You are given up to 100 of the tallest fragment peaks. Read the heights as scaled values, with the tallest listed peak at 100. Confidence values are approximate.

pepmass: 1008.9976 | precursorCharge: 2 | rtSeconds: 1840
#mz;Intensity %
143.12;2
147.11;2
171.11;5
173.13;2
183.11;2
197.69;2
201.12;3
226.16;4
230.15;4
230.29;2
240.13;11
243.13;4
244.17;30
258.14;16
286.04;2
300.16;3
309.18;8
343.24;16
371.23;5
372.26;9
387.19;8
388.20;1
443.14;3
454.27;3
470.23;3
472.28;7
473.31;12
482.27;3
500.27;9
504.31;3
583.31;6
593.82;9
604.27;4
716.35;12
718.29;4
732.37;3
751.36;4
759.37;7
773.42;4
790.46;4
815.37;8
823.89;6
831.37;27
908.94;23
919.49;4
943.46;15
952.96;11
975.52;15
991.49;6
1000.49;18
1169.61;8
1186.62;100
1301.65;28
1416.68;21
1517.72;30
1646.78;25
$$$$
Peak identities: int(GL-CO) = 143.12, y1 = 147.11, int(GL) = 171.11, a2 = 173.13, b2-H2O = 183.11, b2 = 201.12, y2-H2O = 226.16, a3 = 230.15, b3-H2O = 240.13, int(LE) = 243.13, y2 = 244.17, b3 = 258.14, int(GLE) = 300.16, a4 = 343.24, b4 = 371.23, y3 = 372.26, int(SGLE) = 387.19, a5 = 472.28, y4 = 473.31, b5 = 500.27, b6-H2O = 583.31, y11++ = 593.82, b7 = 716.35, y14++ = 759.37, y6-NH3 = 773.42, y15-NH3++ = 815.37, y15++ = 823.89, b8 = 831.37, y17++ = 908.94, y9 = 975.52, precursor-NH3++ = 1000.49, y11 = 1186.62, y12 = 1301.65, y13 = 1416.68, y14 = 1517.72
Match: LSGLETDDPNGGAW(diox)VTKPK
Estimated confidence: probable
Could also be: none found
PTMs: dioxidation on W14; Formula: C87H137N23O32; Monoisotopic mass: 2015.9800 Da; Precursor mass error: +0.3 ppm; Share of listed intensity explained: 80%; Order not shown by the fragments: L1-S2, P9-N10, G11-V15

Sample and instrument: Sample from Arabidopsis thaliana. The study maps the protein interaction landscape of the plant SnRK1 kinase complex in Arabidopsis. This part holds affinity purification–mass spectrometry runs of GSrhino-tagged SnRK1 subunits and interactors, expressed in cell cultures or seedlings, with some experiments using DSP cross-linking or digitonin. The digestion used trypsin.